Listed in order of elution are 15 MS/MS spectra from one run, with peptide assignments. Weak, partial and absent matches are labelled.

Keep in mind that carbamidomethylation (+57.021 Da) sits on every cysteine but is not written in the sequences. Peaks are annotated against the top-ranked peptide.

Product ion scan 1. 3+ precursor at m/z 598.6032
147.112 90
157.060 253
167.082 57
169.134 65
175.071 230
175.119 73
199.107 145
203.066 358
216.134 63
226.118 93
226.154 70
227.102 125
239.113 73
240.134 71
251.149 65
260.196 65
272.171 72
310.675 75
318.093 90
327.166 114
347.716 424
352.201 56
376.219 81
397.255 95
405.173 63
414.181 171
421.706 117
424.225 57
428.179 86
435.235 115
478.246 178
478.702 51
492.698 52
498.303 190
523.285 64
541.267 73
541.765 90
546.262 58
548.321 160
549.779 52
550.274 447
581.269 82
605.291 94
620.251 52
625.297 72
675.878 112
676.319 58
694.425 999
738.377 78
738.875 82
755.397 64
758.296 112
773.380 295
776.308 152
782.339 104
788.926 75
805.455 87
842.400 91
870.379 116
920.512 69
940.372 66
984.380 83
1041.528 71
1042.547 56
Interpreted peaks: 147.112 = y1, 260.196 = y2, 397.255 = y3, 498.303 = y4, 694.425 = y6, 347.716 = y6++, 920.512 = y8, 203.066 = b2, 318.093 = b3, 620.251 = b6, 805.455 = y7-H2O, 776.308 = b8-H3PO4, 175.071 = a2, 435.235 = int(PVTH), 548.321 = int(PVTHL)
Possible sequences:
#1 SDDSKSSS[Phospho]PEPVTHLK, 60%
#2 SDDSKSS[Phospho]SPEPVTHLK, 25%
Species: Mus musculus

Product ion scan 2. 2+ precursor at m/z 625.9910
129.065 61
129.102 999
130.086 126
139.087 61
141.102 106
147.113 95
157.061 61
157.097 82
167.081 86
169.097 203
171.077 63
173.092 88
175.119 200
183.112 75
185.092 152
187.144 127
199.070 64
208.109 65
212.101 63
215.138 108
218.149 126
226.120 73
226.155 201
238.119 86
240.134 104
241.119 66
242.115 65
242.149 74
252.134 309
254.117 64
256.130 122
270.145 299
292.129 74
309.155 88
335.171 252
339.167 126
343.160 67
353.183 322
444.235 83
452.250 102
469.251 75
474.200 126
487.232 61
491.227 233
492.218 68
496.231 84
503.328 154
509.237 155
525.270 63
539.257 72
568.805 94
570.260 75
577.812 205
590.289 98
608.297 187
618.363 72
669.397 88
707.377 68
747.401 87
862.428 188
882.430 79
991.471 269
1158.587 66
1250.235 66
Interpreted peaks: no assignments
Possible sequences: not identified

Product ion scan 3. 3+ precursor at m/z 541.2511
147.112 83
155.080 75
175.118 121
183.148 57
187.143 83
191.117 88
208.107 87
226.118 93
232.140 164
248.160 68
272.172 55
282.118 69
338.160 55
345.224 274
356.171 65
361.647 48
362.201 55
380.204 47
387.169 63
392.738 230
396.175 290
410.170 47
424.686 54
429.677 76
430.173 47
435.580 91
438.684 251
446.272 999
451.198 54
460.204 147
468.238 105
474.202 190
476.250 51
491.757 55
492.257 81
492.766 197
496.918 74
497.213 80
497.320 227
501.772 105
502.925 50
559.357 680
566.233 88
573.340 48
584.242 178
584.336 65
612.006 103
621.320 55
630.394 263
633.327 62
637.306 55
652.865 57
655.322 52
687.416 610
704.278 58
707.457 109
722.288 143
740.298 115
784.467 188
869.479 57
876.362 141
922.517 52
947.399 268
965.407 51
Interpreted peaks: 175.118 = y1, 232.140 = y2, 345.224 = y3, 446.272 = y4, 559.357 = y5, 630.394 = y6, 687.416 = y7, 784.467 = y8, 392.738 = y8++, 282.118 = b3, 497.213 = b5, 584.242 = b6, 566.233 = b6-H2O, 740.298 = b8-H3PO4, 965.407 = b11-H3PO4, 155.080 = int(PG), 226.118 = int(PGA)
Possible sequences:
#1 GSHSQSSS[Phospho]PGALTLGR, 60%
#2 GSHSQSS[Phospho]SPGALTLGR, 35%
Species: Mus musculus

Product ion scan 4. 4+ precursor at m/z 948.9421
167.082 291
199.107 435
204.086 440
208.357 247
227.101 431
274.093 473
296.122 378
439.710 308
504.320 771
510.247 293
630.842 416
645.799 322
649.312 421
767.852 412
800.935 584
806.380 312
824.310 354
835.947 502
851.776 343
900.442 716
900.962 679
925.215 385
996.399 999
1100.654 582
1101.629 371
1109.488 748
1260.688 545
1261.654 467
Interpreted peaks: 504.320 = y4, 1100.654 = y9, 1260.688 = y10, 630.842 = y10++, 199.107 = b2, 996.399 = b10, 1109.488 = b11, 296.122 = b3-H2O
Possible sequences:
#1 TPDGGHSSQEIKSETSSNPSS[Phospho]PEICPNKEKPFIK, 20%
#2 TPDGGHSSQEIKSETSSNPS[Phospho]SPEICPNKEKPFIK, 10%
#3 TPDGGHSSQEIKSETSS[Phospho]NPSSPEICPNKEKPFIK, 10%
#4 TPDGGHSSQEIKSETS[Phospho]SNPSSPEICPNKEKPFIK, 5%

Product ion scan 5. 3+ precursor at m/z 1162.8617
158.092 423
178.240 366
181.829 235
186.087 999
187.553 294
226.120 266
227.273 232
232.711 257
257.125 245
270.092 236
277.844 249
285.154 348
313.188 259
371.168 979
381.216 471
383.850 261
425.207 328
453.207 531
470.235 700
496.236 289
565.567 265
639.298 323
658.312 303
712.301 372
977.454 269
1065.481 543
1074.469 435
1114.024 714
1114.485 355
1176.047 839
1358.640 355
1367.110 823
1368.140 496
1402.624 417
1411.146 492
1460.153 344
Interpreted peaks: 381.216 = y3, 496.236 = y4, 186.087 = b2, 371.168 = b4, 470.235 = b5, 1367.110 = y25-H3PO4++, 1460.153 = y27-H3PO4++, 453.207 = b5-NH3, 639.298 = b7-NH3, 158.092 = a2, 257.125 = int(AGQ), 285.154 = int(GQV)
Possible sequences:
#1 NAGQVVSPQSAPACAENKNDVSRENS[Phospho]TVDFSK, 15%
#2 NAGQVVSPQSAPACAENKNDVS[Phospho]RENSTVDFSK, 15%
#3 NAGQVVSPQSAPACAENKNDVSRENST[Phospho]VDFSK, 10%
#4 NAGQVVS[Phospho]PQSAPACAENKNDVSRENSTVDFSK, 10%

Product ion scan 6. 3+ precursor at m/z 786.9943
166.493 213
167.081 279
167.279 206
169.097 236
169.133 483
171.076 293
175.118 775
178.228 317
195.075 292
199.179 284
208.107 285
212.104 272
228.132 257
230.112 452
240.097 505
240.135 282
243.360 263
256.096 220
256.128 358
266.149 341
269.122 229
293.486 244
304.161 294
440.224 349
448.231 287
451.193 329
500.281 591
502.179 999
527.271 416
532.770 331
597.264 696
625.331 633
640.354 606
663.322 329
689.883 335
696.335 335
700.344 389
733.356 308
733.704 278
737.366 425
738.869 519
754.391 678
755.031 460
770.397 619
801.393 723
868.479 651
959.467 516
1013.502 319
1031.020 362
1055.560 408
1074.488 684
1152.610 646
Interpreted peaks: 175.118 = y1, 304.161 = y2, 500.281 = y4, 240.097 = b2, 597.264 = b5, 696.335 = b6, 700.344 = y6-H3PO4, 801.393 = y7-H3PO4, 959.467 = y9-H3PO4, 1074.488 = y10-H3PO4, 451.193 = b4-H2O, 212.104 = a2
Possible sequences:
#1 [Gln->pyro-Glu]-QQTQQVQS[Phospho]PVDSATMS[Phospho]PVER, 98%
Modified residues: cyclisation to pyroglutamate on the N-terminus, phosphorylation on S8 and phosphorylation on S16; Elemental formula: C90H149N27O41P2S; Species: Mus musculus; Order not fixed by the main ion series: Q1-Q2, T3-Q5, Q7-S16, P17-V18

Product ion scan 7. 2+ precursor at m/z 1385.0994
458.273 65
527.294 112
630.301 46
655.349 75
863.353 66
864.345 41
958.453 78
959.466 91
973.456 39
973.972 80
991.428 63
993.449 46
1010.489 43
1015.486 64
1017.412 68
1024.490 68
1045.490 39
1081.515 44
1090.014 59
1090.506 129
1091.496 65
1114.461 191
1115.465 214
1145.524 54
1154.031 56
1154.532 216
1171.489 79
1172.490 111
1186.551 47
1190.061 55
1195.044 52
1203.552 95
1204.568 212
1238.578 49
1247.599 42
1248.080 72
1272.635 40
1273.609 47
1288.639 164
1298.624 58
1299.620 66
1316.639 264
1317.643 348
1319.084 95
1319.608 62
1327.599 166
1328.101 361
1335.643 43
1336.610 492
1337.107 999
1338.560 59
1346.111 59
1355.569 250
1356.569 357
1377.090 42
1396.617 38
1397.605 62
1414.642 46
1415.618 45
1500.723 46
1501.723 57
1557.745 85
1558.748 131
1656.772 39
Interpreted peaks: 863.353 = y7, 1017.412 = y9, 1114.461 = y10, 1171.489 = y11, 1355.569 = y13, 458.273 = b4, 1414.642 = b13, 527.294 = b5-H3PO4, 655.349 = b6-H3PO4, 958.453 = b9-H3PO4, 1045.490 = b10-H3PO4, 1203.552 = b12-H3PO4, 1316.639 = b13-H3PO4, 1396.617 = b13-H2O, 1397.605 = b13-NH3, 1500.723 = b15-H3PO4, 1557.745 = b16-H3PO4, 973.456 = b20-H3PO4++, 1154.031 = b23-H3PO4++, 1115.465 = y10 M+1, 1172.490 = y11 M+1, 1317.643 = b13-H3PO4 M+1, 1356.569 = y13 M+1, 1501.723 = b15-H3PO4 M+1, 1558.748 = b16-H3PO4 M+1
Possible sequences:
#1 SRTLS[Phospho]QSSESGTLPSGPPGHTMEVSC, 30%
#2 S[Phospho]RTLSQSSESGTLPSGPPGHTMEVSC, 30%
#3 SRTLSQSS[Phospho]ESGTLPSGPPGHTMEVSC, 10%
#4 SRTLSQS[Phospho]SESGTLPSGPPGHTMEVSC, 10%
Species: Mus musculus

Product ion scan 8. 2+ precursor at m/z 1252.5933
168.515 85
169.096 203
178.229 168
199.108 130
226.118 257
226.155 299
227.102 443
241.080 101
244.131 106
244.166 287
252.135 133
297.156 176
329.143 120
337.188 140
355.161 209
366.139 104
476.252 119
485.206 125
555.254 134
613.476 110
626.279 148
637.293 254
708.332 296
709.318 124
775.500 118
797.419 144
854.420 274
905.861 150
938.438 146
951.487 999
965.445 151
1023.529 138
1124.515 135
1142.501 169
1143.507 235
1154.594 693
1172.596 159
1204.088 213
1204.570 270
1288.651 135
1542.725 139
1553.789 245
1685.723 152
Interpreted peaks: no assignments
Possible sequences: none found

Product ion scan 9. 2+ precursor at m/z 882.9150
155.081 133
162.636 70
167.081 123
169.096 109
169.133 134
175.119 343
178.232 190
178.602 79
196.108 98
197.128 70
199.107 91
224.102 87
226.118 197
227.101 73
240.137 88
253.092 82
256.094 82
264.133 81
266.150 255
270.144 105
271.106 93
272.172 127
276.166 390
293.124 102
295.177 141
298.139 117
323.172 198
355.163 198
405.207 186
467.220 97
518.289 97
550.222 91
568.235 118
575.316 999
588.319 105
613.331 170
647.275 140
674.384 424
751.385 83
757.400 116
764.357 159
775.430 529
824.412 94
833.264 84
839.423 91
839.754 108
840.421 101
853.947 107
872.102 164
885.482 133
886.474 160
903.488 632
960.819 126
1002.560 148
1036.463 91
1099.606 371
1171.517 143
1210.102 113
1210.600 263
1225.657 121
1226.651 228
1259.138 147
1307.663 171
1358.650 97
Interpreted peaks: 175.119 = y1, 276.166 = y2, 405.207 = y3, 518.289 = y4, 575.316 = y5, 674.384 = y6, 775.430 = y7, 903.488 = y8, 1002.560 = y9, 1099.606 = y10, 298.139 = b3, 355.163 = b4, 885.482 = y8-H2O, 886.474 = y8-NH3, 1225.657 = y12-H3PO4, 613.331 = y12-H3PO4++, 568.235 = b7-H3PO4, 764.357 = b9-H3PO4, 270.144 = a3, 169.133 = int(PV-CO), 197.128 = int(PV)
Possible sequences:
#1 [Gln->pyro-Glu]-QSVGSGS[Phospho]PVQTVGLETR, 98%
Modified residues: cyclisation to pyroglutamate on the N-terminus and phosphorylation on S7; Elemental formula: C70H118N21O30P; Species: Mus musculus; Order not fixed by the main ion series: Q1-V3, S5-S7

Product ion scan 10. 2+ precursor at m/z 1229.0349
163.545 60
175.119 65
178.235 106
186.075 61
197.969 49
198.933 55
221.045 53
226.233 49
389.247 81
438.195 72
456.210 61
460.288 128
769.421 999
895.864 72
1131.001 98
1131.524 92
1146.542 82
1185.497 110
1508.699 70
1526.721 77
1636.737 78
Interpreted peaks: 175.119 = y1, 389.247 = y3, 460.288 = y4, 769.421 = y7, 456.210 = b5-H3PO4
Possible sequences:
#1 DVATS[Phospho]PIS[Phospho]PTENNTTPPDALTR, 35%
#2 DVATS[Phospho]PISPTENNTT[Phospho]PPDALTR, 15%
#3 DVATSPIS[Phospho]PTENNTT[Phospho]PPDALTR, 10%
#4 DVAT[Phospho]SPIS[Phospho]PTENNTTPPDALTR, 5%

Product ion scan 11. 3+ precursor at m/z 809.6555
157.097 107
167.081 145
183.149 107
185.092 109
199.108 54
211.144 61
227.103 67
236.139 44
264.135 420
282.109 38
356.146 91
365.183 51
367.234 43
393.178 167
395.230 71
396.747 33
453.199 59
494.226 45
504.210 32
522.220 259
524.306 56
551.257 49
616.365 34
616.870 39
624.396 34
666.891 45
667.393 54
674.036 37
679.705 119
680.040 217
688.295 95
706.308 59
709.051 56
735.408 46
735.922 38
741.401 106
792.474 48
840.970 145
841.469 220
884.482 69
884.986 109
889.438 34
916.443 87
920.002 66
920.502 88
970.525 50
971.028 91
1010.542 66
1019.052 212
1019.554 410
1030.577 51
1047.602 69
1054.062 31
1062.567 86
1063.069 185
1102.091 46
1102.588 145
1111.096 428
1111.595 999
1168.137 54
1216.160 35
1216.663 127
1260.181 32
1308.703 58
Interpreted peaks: no assignments
Possible sequences: no reliable match

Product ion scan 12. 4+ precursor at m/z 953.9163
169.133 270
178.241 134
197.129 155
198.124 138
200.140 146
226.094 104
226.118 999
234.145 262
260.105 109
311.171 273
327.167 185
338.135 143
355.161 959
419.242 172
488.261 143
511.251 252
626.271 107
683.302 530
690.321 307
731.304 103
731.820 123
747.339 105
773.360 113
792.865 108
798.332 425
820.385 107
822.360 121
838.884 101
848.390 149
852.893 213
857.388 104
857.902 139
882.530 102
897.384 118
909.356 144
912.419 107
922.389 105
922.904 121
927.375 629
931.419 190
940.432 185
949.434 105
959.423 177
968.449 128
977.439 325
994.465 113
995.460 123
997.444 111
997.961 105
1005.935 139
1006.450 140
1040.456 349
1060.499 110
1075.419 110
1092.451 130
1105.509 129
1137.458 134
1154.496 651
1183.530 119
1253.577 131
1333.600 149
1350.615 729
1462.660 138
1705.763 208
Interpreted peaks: 234.145 = y2, 511.251 = y4, 626.271 = y5, 683.302 = y6, 798.332 = y7, 927.375 = y8, 1040.456 = y9, 1154.496 = y10, 1253.577 = y11, 1350.615 = y12, 852.893 = y15++, 419.242 = b3, 1075.419 = b9, 731.304 = b12++, 909.356 = y8-H2O, 1137.458 = y10-NH3, 1333.600 = y12-NH3, 731.820 = y13-NH3++, 488.261 = b4-H3PO4, 690.321 = b6-H3PO4, 747.339 = b7-H3PO4, 848.390 = b8-H3PO4, 977.439 = b9-H3PO4, 1105.509 = b10-H3PO4, 1462.660 = b13-H3PO4, 822.360 = b14-H2O++, 940.432 = b17-H3PO4++, 1005.935 = b18-H3PO4++, 169.133 = int(PV-CO), 197.129 = int(PV), 198.124 = int(PQ-CO), 226.118 = int(PQ), 260.105 = int(MQ), 311.171 = int(PVN), 355.161 = int(PQE)
Possible sequences:
#1 RYVS[Phospho]SDGTEKEEVTMQGMPQEPVNIEDGDNYSK, 70%
#2 RYVSS[Phospho]DGTEKEEVTMQGMPQEPVNIEDGDNYSK, 25%
Species: Mus musculus

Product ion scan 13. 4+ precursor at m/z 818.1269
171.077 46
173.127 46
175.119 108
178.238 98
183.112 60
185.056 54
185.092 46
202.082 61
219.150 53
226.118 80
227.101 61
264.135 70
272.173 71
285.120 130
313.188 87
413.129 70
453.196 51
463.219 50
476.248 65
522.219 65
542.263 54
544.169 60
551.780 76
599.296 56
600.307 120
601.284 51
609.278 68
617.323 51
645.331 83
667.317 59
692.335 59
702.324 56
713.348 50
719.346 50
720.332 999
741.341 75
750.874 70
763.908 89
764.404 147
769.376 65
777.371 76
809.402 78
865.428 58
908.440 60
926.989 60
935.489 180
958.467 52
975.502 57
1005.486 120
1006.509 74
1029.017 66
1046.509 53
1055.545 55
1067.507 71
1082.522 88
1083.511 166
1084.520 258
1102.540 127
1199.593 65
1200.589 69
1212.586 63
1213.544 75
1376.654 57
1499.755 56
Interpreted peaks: 175.119 = y1, 463.219 = y4, 908.440 = y9, 1005.486 = y10, 1102.540 = y11, 551.780 = y11++, 1199.593 = y12, 600.307 = y12++, 313.188 = b3, 601.284 = b6, 645.331 = y6-H2O, 1084.520 = y11-H2O, 1200.589 = y12 M+1
Possible sequences:
#1 AIQAGCSQEEDSVSLQSLS[Phospho]PPPSTGSLSNSR, 20%
#2 AIQAGCSQEEDS[Phospho]VSLQSLSPPPSTGSLSNSR, 20%
#3 AIQAGCSQEEDSVS[Phospho]LQSLSPPPSTGSLSNSR, 20%
#4 AIQAGCS[Phospho]QEEDSVSLQSLSPPPSTGSLSNSR, 15%

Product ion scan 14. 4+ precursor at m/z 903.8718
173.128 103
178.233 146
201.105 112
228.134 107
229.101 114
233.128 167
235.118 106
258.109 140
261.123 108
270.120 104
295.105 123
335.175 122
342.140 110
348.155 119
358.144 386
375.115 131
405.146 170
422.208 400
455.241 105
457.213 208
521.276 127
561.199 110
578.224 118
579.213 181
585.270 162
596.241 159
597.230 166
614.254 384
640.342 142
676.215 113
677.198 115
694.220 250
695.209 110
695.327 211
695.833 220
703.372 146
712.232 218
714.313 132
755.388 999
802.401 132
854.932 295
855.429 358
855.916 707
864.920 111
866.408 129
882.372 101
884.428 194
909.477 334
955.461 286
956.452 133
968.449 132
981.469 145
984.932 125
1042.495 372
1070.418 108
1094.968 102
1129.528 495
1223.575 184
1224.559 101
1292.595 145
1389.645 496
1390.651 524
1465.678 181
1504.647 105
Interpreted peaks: 335.175 = y3, 422.208 = y4, 521.276 = y5, 755.388 = y7, 884.428 = y8, 955.461 = y9, 1042.495 = y10, 1129.528 = y11, 1292.595 = y12, 1389.645 = y13, 695.327 = y13++, 882.372 = y17++, 712.232 = b7, 261.123 = y2-NH3, 866.408 = y8-H2O, 614.254 = b7-H3PO4, 694.220 = b7-H2O, 695.209 = b7-NH3, 348.155 = int(PYS), 358.144 = int(PME), 375.115 = int(GSDD), 457.213 = int(PMEV), 585.270 = int(PMEVQ), 714.313 = int(PMEVQE), 695.833 = y13++ M+1, 1390.651 = y13 M+1
Possible sequences:
#1 QGSGS[Phospho]SQPMEVQEGYGFGSDDPYSSAEPHVSGMK, 40%
#2 QGS[Phospho]GSSQPMEVQEGYGFGSDDPYSSAEPHVSGMK, 35%
#3 QGSGSS[Phospho]QPMEVQEGYGFGSDDPYSSAEPHVSGMK, 10%
Species: Mus musculus

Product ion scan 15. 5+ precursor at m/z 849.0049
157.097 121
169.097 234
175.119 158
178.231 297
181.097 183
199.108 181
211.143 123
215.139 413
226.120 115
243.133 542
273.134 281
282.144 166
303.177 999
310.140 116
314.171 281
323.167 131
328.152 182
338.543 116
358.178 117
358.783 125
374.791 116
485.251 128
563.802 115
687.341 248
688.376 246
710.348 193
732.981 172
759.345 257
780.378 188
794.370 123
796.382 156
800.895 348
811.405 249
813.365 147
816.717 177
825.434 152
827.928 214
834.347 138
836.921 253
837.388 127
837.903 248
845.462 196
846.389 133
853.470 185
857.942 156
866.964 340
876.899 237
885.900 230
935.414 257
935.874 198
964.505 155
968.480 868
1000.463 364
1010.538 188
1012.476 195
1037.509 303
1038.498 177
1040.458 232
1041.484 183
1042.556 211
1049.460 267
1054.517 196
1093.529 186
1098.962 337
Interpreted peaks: 175.119 = y1, 303.177 = y2, 687.341 = y6, 968.480 = y9, 759.345 = y13++, 243.133 = b2, 314.171 = b3, 1037.509 = y10-H3PO4, 710.348 = y13-H3PO4++, 885.900 = y16-H3PO4++, 1049.460 = y19-H3PO4++, 215.139 = a2, 282.144 = int(PPS), 310.140 = int(PTE-H2O), 328.152 = int(PTE), 358.178 = int(PPY)
Possible sequences:
#1 LEAPPSPSLGSGLGSKPLPPYPTEPSS[Phospho]PERS[Phospho]PPSPATDQR, 60%
#2 LEAPPSPSLGSGLGSKPLPPYPTEPS[Phospho]SPERS[Phospho]PPSPATDQR, 15%

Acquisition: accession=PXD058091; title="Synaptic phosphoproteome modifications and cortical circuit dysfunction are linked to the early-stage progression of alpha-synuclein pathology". Origin (species): Mus musculus. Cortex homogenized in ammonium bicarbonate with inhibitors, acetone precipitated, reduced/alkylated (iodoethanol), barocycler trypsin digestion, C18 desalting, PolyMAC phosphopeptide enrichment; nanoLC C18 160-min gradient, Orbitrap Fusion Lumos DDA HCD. Sample conditions: strain: C57; material: sensorimotor cortex homogenate; treatment: alpha-synuclein preformed fibrils; time: 3 months post-injection; extract: phosphopeptide enrichment (PolyMAC). Digestion of the proteins employed trypsin. Fragmentation by HCD; spectra measured on Orbitrap Fusion Lumos.